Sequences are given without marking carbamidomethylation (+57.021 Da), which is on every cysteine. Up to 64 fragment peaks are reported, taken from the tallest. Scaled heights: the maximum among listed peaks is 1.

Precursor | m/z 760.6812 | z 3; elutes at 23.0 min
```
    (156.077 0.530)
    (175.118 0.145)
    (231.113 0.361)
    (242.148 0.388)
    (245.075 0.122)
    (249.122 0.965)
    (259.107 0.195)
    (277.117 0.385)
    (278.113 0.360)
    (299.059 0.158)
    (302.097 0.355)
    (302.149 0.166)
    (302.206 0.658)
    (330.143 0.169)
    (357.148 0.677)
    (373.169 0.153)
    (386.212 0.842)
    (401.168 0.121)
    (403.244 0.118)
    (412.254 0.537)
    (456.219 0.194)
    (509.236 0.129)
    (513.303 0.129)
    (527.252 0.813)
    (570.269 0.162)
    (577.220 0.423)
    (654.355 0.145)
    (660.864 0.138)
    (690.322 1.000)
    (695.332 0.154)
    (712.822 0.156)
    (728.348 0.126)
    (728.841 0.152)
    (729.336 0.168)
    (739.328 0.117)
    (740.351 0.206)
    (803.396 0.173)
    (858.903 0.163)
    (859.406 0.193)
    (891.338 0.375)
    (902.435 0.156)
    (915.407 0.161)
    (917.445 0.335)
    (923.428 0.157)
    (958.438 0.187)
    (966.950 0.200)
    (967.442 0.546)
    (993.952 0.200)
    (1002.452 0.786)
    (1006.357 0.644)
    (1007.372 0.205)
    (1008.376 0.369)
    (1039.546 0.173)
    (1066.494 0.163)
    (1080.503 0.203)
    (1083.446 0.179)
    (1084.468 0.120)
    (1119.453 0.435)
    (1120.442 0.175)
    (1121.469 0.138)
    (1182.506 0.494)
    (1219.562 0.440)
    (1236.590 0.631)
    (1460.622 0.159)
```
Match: EFASENTNHAVYNLYAVSNH
Confidence: 0.99
Molecular formula: C100H142N28O34
Theoretical neutral mass: 2279.0243 Da
Organism: Homo sapiens
Precursor neutral mass: 2279.022 Da
Order not fixed by the main ion series: E1-F2, N6-V11, S18-N19
Explained peaks: 156.08 -> y1, 249.12 -> a2, 259.11 -> b2-H2O, 277.12 -> b2, 278.11 -> int. YN, 330.14 -> b3-H2O, 357.15 -> y3, 456.22 -> y4, 527.25 -> y5, 690.32 -> y6, 739.33 -> b13^2+, 803.40 -> y7, 858.90 -> y15^2+, 859.41 -> y15^2+ M+1, 917.45 -> y8, 923.43 -> y16^2+, 958.44 -> y17-NH3^2+, 966.95 -> y17^2+, 993.95 -> y18-NH3^2+, 1002.45 -> y18^2+, 1080.50 -> y9, 1083.45 -> b10-H2O, 1182.51 -> b11-H2O, 1460.62 -> b13-NH3

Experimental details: Derived from Homo sapiens. Conditions of this sample: run type: fraction series; strain: Jurkat; material: cell lysate; extract: ubiquitinated peptides (COFRADIC enrichment); method: Q Exactive. Frag. method: HCD.